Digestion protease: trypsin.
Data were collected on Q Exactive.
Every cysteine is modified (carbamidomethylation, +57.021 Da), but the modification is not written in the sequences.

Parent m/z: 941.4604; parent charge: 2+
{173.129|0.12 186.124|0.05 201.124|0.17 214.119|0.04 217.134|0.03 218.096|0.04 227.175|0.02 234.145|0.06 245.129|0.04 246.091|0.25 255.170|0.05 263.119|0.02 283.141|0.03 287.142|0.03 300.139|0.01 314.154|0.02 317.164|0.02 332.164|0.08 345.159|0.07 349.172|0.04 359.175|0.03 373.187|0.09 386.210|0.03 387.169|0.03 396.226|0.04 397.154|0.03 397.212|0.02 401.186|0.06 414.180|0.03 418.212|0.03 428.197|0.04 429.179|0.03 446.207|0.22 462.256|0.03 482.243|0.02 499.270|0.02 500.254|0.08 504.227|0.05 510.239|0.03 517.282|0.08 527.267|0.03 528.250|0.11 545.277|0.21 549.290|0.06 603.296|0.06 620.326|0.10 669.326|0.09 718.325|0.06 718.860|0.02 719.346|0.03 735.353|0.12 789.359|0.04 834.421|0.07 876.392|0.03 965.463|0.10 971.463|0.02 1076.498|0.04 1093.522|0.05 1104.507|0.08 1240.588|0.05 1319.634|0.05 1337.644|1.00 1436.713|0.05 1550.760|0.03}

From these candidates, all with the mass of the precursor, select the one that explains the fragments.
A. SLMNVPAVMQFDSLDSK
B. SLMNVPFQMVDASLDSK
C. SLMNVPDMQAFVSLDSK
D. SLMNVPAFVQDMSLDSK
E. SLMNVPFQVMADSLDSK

B, i.e. SLMNVPFQMVDASLDSK.

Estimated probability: 99%
Fragment annotation:
234.145,y_2+
349.172,y_3+
462.256,y_4+
549.290,y_5+
620.326,y_6+
735.353,y_7+
834.421,y_8+
965.463,y_9+
1093.522,y_10+
1240.588,y_11+
1337.644,y_12+
669.326,y_12++
1436.713,y_13+
718.860,y_13++
1550.760,y_14+
201.124,b_2+
332.164,b_3+
446.207,b_4+
545.277,b_5+
603.296,y_6-NH3+
718.325,y_7-NH3+
1076.498,y_10-NH3+
1319.634,y_12-H2O+
314.154,b_3-H2O+
428.197,b_4-H2O+
429.179,b_4-NH3+
527.267,b_5-H2O+
528.250,b_5-NH3+
173.129,a_2+
418.212,a_4+
517.282,a_5+
186.124,int. NV-CO
214.119,int. NV
217.134,int. LM-CO
218.096,int. MN-CO
245.129,int. LM
246.091,int. MN
345.159,int. MNV
359.175,int. LMN
373.187,int. PFQ
504.227,int. PFQM